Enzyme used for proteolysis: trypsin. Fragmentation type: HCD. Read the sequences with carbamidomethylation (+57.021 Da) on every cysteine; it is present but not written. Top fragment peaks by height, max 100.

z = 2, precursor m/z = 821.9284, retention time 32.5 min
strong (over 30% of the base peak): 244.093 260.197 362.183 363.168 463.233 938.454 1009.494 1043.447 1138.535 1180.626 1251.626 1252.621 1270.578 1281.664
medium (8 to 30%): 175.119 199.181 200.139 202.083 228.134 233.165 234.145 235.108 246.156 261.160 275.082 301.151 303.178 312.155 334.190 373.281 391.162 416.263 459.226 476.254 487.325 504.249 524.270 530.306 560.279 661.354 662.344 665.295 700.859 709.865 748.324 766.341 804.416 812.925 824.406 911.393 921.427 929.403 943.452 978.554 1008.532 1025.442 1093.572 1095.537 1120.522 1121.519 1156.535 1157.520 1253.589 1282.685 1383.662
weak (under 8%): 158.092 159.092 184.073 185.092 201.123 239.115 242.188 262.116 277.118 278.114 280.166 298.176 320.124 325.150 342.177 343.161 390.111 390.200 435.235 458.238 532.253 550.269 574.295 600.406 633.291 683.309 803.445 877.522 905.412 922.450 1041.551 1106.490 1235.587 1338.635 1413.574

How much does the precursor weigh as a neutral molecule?
It is 1641.842 Da, since (m/z − 1.00728) × 2 gives that value.

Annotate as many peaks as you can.
y2 (260.197), y3 (373.281), y4 (487.325), y5 (600.406), y7 (877.522), y8 (978.554), y10 (1180.626), y11 (1281.664), y12 2+ (709.865), b3 (362.183), b4 (463.233), b5 (550.269), b6 (665.295), b7 (766.341), b8 (929.403), b9 (1043.447), b10 (1156.535), b11 (1270.578), b12 (1383.662), y2-H2O (242.188), y12-H2O 2+ (700.859), b5-H2O (532.253), b7-H2O (748.324), b8-H2O (911.393), b9-H2O (1025.442), b10-H2O (1138.535), a3 (334.190), a4 (435.235), p-H2O 2+ (812.925), internal NL-CO (200.139), internal NL (228.134), internal HT (239.115), internal YN (278.114), internal NLN (342.177)

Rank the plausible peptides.
1. [-17.0265]-QIHTSDTYNLNILK | 99%
Probable second peptide in the scan: AGDFLEANYMNLQR, 2+, precursor 821.39. Ions: y1 (175.119), b3 (244.093), y2 (303.178), b4 (391.162), y3 (416.263), b5 (504.249), y4 (530.306), b6 (633.291), y6 (824.406), y7 (938.454), y8 (1009.494), y10 (1251.626)